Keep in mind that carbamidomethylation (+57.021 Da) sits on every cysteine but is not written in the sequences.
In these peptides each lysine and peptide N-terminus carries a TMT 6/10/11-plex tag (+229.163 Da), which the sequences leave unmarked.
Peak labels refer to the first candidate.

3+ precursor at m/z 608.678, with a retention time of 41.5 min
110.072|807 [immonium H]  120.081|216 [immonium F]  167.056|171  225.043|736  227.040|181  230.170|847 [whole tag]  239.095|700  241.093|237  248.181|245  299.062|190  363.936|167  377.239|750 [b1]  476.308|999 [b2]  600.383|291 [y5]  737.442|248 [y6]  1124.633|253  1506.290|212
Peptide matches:
* FVPQETGVHLVNVR - high, 90%
Modifications: only the fixed ones
Calculated mass: 1823.0257 Da
Explained intensity: 57%
Bonds covered: 4 of 13
Source protein: Filamin-B isoform X1 (flnba, A0AC58GU10)
Observed mass: 1823.012 Da

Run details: The sample was prepared from Danio rerio. Conditions of this sample: material: liver; time: 21 days exposure. The peptides come from proteins digested with trypsin. Measurements were performed with Q Exactive as the instrument.